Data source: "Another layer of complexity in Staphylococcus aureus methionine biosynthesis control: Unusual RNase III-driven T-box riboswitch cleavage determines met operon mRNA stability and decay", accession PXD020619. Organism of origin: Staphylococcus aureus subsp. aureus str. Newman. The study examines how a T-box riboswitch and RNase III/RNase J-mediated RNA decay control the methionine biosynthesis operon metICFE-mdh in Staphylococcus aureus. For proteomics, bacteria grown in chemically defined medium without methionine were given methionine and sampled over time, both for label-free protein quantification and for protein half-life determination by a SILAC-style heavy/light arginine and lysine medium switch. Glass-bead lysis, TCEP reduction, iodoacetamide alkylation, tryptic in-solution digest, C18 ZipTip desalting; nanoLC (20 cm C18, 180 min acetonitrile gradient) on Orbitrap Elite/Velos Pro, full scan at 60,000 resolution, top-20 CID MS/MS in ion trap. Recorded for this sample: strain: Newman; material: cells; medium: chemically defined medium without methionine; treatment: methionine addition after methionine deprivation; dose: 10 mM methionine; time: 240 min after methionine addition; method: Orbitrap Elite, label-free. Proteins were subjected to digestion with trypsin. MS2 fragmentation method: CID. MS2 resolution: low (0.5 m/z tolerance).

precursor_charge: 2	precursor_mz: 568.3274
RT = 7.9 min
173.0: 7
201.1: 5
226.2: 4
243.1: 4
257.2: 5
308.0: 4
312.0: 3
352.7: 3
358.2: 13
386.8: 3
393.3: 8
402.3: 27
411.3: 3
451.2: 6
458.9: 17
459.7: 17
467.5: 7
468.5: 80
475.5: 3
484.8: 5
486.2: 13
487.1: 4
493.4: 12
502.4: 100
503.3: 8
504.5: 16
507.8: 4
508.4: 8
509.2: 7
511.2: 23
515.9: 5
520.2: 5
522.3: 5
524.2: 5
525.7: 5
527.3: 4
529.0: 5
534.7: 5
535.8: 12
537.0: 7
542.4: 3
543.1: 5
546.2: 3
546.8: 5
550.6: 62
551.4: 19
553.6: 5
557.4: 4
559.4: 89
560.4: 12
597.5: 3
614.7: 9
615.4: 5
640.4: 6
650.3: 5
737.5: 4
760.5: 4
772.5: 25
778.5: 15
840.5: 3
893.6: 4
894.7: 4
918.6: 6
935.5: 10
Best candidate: SLYGTKKPKN
Match confidence: secure
PTMs: none
Monoisotopic mass: 1134.6397 Da
Share of listed intensity explained: 50%
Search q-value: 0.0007
Observed mass: 1134.640 Da
Order not fixed by the main ion series: S1-L2, G4-T5, P8-K9
Assigned peaks: a2 (173.0) | b2 (201.1) | y2-18 (243.1) | y3 (358.2) | a4 (393.3) | y8(2+) (468.5) | y4 (486.2) | y4 isotope (487.1) | b9-18(2+) (493.4) | b9(2+) (502.4) | b5 (522.3) | precursor-18(2+) (559.4) | b6 (650.3) | b7-18 (760.5) | y7 (772.5) | b7 (778.5) | y8 (935.5)